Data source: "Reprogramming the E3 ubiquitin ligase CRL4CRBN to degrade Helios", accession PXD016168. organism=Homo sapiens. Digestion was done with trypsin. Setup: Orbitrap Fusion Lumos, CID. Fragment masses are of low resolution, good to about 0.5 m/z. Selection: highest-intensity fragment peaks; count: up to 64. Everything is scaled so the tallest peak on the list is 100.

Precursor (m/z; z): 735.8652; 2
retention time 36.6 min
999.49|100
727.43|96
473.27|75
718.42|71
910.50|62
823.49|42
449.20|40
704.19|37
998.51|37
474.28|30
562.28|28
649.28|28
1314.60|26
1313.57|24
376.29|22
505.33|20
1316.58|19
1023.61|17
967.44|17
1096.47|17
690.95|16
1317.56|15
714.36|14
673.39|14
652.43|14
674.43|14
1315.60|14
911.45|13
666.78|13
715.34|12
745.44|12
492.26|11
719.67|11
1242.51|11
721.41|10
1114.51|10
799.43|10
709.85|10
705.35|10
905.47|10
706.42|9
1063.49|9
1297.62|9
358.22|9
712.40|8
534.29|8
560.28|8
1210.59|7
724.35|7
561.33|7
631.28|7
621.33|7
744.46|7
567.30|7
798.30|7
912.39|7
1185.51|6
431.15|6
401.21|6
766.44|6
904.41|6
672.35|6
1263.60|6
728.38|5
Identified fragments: y5 567.30 | y7 +AC(+57.02) 798.30 | y9 +SI 998.51 | b2 +(+229.16)-GA 358.22 | b3 +D 473.27 | b4 +S 560.28 | b5 +I 673.39 | b6 +A 744.46 | b7 +C(+57.02) 904.41 | y4-H2O 492.26 | y10-NH3 1096.47 | b3+i 474.28
Call: (+229.16)-GADSIAC(+57.02)GTFSR (prob. 0.99)
Formula: C58[13C]4H100N17[15N]O21S | Explained intensity: 19% | Source protein: Protein FAM53B (FAM53B, Q14153) | Protein positions: 13-24 | Taxon: Homo sapiens | Observed mass: 1469.716 Da | Order not fixed by the main ion series: G1-A2, G8-R12